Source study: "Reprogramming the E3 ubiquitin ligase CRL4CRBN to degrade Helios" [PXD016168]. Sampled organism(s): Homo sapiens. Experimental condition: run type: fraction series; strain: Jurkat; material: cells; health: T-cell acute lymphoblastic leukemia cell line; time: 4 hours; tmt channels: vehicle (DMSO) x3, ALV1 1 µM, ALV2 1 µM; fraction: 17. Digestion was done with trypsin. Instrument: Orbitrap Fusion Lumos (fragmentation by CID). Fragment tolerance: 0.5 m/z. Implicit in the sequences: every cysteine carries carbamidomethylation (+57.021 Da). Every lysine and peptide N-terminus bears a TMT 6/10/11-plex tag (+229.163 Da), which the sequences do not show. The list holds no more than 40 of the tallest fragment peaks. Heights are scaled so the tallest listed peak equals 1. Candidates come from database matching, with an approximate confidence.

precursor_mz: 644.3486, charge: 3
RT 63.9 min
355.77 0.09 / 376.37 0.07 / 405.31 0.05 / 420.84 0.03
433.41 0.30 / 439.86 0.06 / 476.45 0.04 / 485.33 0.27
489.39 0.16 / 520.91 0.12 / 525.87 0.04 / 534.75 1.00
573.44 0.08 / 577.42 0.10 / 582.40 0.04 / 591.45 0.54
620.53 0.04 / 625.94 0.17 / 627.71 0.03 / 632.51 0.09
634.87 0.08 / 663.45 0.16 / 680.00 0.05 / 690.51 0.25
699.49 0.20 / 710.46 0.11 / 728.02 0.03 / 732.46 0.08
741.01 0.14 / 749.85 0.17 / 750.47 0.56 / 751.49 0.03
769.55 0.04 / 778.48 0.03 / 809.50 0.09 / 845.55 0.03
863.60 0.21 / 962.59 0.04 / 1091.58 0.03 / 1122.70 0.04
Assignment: DLN(deam)HVCVISETGK 0.95
Mods: deamidation on N3
Monoisotopic mass: 1930.0236 Da
Share of listed intensity explained: 88%
Cleavages seen: 10 of 12
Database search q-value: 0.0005
Protein's organism: Homo sapiens
Neutral mass: 1930.024 Da
Order not fixed by the main ion series: D1-N3
Labelled peaks:
376.37 y1
433.41 y2
663.45 y4
750.47 y5
863.60 y6
962.59 y7
1122.70 y8
680.00 y10 2+
573.44 b3
710.46 b4
355.77 b4 2+
809.50 b5
405.31 b5 2+
485.33 b6 2+
534.75 b7 2+
591.45 b8 2+
634.87 b9 2+
699.49 b10 2+
749.85 b11 2+
778.48 b12 2+
732.46 y5-H2O
845.55 y6-H2O
476.45 b6-H2O 2+
525.87 b7-H2O 2+
582.40 b8-H2O 2+
625.94 b9-H2O 2+
690.51 b10-H2O 2+
741.01 b11-H2O 2+
769.55 b12-H2O 2+
751.49 y5 iso1